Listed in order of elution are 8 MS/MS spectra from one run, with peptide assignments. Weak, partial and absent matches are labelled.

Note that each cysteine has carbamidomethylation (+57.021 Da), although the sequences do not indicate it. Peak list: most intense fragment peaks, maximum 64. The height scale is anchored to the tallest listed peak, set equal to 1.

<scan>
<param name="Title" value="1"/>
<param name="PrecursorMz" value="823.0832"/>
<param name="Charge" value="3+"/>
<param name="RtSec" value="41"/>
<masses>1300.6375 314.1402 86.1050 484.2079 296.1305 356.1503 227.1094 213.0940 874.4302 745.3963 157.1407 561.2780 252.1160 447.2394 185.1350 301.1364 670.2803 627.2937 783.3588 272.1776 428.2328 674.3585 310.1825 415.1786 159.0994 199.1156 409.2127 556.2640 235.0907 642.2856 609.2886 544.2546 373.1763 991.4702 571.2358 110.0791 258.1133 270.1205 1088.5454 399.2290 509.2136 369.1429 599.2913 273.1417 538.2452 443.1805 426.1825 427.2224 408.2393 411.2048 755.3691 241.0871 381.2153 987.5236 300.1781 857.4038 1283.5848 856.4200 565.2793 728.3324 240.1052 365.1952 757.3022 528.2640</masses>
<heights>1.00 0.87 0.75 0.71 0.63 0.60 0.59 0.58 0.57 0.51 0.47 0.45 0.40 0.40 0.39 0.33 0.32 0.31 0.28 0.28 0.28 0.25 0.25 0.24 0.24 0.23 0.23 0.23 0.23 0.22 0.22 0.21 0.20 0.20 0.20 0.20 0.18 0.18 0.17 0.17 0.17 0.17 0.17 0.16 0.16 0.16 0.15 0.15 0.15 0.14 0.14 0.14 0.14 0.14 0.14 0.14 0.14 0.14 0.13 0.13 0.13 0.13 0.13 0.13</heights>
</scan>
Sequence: none found
Observed mass: 2466.228 Da

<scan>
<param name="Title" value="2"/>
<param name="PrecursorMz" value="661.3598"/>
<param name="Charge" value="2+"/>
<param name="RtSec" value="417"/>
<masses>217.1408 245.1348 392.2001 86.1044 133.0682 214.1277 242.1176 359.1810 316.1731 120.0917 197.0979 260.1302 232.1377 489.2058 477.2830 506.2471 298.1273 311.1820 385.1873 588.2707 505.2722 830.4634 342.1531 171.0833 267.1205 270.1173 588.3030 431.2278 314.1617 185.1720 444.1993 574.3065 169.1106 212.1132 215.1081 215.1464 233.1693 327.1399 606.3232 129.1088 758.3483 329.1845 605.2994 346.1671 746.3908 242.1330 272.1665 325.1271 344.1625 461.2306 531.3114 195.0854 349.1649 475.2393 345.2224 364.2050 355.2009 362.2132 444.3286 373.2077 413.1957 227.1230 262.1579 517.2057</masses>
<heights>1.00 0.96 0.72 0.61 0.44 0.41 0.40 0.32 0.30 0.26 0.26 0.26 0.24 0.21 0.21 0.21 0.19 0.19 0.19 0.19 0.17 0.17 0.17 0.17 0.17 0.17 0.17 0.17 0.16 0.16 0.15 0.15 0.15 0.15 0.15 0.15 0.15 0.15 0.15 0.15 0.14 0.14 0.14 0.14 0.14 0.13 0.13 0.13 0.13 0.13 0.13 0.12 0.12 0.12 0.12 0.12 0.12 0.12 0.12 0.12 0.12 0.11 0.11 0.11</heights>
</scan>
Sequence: none found
Observed mass: 1320.705 Da

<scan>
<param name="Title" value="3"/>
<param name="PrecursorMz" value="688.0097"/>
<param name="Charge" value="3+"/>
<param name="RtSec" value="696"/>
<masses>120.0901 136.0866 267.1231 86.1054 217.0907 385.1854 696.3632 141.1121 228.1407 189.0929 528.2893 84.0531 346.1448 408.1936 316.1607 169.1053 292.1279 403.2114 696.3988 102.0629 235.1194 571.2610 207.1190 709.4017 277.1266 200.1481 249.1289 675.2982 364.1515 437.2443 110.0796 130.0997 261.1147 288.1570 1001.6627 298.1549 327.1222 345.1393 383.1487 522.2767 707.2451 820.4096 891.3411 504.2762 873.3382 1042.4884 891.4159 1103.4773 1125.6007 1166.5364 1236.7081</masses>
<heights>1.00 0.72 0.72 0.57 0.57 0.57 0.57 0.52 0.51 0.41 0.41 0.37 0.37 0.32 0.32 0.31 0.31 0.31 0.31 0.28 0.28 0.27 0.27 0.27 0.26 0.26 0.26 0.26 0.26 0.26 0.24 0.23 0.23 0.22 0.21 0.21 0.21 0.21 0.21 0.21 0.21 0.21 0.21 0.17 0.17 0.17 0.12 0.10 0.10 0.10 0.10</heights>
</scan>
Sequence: SEFEMTTTVINIPAFSFK
Conf.: 0.50
Observed mass: 2061.007 Da
Ion assignments: 346.1448 (b3-H2O), 364.1515 (b3), 528.2893 (y4), 696.3632 (y6), 1236.7081 (y11)

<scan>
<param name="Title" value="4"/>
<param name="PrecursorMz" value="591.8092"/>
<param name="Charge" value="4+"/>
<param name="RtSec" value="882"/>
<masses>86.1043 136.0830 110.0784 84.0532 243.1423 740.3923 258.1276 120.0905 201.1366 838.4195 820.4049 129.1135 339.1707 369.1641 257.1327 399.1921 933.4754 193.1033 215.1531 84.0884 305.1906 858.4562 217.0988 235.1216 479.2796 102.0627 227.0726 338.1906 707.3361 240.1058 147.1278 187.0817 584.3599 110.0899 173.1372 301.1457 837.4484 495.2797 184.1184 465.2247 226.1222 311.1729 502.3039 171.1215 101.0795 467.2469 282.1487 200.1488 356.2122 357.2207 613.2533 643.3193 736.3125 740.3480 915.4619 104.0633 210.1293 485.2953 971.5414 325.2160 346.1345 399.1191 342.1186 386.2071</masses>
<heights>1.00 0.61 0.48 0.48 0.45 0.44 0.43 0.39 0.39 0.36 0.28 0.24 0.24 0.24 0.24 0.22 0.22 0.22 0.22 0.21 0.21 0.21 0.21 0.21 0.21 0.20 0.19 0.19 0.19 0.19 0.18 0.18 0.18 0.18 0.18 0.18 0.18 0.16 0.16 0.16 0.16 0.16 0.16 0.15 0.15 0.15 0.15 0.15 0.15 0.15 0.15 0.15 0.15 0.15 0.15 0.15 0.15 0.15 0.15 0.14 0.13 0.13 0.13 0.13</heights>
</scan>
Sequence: unassigned
Observed mass: 2363.208 Da

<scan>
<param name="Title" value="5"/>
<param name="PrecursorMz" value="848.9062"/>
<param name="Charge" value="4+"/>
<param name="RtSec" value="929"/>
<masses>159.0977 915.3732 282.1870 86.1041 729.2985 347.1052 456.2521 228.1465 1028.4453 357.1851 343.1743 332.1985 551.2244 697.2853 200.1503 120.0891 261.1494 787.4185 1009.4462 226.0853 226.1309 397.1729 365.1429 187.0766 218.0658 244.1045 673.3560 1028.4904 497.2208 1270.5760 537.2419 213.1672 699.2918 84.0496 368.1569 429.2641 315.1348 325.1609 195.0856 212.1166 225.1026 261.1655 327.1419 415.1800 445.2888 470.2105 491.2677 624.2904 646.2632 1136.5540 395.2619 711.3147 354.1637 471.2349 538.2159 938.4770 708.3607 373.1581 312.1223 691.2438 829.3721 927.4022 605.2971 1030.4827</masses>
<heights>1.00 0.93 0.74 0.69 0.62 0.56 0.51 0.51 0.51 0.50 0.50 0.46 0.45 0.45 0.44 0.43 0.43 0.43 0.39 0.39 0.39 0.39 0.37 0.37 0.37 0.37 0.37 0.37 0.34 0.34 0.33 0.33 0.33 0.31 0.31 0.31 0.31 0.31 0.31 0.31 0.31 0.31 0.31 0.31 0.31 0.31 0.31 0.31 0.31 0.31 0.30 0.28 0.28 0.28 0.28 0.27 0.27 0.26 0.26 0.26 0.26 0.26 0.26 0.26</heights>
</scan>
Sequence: not identified
Observed mass: 3391.596 Da

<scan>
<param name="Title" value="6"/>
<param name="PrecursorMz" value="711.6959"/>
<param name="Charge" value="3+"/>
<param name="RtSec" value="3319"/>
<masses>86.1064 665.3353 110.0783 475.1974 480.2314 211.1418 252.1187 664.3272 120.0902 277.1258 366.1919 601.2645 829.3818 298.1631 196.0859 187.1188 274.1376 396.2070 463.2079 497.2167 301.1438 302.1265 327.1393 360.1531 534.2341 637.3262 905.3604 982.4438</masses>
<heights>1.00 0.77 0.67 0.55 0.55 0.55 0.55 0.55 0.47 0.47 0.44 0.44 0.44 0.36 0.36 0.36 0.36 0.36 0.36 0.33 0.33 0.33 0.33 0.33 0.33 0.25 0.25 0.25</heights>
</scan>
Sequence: no confident match
Observed mass: 2132.066 Da

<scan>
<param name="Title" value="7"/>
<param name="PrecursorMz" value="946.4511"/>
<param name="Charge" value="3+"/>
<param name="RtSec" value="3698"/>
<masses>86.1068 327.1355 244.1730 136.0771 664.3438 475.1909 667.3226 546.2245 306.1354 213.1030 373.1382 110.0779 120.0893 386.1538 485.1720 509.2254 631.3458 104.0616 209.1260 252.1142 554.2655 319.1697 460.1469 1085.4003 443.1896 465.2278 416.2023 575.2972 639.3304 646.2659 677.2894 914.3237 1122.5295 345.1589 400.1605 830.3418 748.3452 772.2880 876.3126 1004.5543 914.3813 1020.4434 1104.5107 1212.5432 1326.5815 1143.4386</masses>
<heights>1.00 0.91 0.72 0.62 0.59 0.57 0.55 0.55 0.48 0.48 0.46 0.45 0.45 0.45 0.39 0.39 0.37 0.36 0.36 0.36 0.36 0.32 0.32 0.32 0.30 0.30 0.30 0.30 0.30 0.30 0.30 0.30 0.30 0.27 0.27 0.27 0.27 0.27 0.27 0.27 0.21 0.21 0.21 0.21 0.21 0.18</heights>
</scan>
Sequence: no reliable match
Observed mass: 2836.331 Da

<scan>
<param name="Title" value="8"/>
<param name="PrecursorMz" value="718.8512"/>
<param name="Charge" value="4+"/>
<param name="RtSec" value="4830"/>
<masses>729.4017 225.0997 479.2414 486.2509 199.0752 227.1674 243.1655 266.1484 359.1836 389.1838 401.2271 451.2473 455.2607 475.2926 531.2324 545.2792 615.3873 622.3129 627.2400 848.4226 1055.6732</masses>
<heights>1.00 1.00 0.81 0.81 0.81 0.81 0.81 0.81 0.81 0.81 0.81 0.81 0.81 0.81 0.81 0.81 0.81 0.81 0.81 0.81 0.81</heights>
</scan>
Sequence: unknown
Observed mass: 2871.376 Da

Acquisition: Recorded for this sample: organism: Helicobacter pylori. The sample was digested using trypsin.